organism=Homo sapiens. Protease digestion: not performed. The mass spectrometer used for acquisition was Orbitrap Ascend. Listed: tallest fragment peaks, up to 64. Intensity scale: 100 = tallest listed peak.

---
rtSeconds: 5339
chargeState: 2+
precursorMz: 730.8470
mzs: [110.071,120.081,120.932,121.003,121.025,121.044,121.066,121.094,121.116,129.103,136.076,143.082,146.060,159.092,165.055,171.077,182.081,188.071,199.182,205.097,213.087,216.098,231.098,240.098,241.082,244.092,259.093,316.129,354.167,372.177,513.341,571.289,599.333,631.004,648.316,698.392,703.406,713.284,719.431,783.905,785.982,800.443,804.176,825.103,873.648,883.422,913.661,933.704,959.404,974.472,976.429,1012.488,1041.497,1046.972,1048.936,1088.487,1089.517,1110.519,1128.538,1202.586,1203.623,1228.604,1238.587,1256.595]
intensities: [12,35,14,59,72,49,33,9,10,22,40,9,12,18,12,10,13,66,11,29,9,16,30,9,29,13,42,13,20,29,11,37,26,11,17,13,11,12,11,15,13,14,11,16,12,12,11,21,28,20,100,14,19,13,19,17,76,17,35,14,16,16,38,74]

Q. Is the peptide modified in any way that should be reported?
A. None.

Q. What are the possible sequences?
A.
  EELLGRPMDSQW | 99%

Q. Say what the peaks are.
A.
  976.429 y8
  1089.517 y9
  1256.595 b11
  259.093 b2
  1238.587 b11-H2O
  1128.538 b10
  231.098 a2
  205.097 y1
  241.082 b2-H2O
  372.177 b3
  959.404 y8-NH3
  354.167 b3-H2O
  1041.497 b9
  159.092 immonium W
  1110.519 b10-H2O
  1228.604 a11
  216.098 internal SQ
  316.129 y2-NH3

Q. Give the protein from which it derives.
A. Signal transducer and activator of transcription 5B (STAT5B, P51692), residues 770 to 781.

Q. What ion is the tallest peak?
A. The signal at m/z 976.429 corresponds to y8, namely the last 8 residues (GRPMDSQW), charge 1+.